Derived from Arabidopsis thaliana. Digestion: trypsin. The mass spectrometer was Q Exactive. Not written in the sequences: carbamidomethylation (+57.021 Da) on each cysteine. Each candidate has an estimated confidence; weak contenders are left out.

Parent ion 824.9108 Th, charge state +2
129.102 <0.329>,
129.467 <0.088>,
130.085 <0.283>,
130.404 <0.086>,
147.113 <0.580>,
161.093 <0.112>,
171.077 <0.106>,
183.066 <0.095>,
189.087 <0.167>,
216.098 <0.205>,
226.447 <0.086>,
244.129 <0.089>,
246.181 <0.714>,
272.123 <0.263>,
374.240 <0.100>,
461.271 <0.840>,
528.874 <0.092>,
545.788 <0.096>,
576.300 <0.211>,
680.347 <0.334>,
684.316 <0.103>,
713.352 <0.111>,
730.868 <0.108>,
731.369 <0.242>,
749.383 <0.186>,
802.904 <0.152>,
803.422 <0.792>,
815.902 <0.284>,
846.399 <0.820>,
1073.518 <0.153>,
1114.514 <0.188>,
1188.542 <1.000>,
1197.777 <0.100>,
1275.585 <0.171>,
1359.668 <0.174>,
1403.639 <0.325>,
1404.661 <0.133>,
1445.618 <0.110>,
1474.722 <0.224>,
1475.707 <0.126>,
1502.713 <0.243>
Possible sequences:
* TSTPSTRN[+0.9840]GAVDSQVK	secure
Elemental formula: C66H113N21O28; Theoretical neutral mass: 1647.8064 Da; Share of listed intensity explained: 82%; Bonds covered: 9 of 15; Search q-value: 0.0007; Residues the ladder does not order: T1-S2, P4-R7, G9-V11
Explained peaks: 1188.542 = b12, 461.271 = y4, 846.399 = b8, 803.422 = y8, 246.181 = y2, 147.113 = y1, 680.347 = y13 2+, 129.102 = y1-H2O, 1403.639 = b14, 815.902 = precursor-H2O 2+, 130.085 = y1-NH3, 272.123 = b3-H2O, 1502.713 = b15, 731.369 = b7, 1474.722 = a15, 576.300 = y5, 216.098 = int. SQ, 1275.585 = b13, 189.087 = b2, 1073.518 = b11, 161.093 = a2, 713.352 = b7-H2O, 730.868 = y14 2+, 171.077 = b2-H2O, 374.240 = y3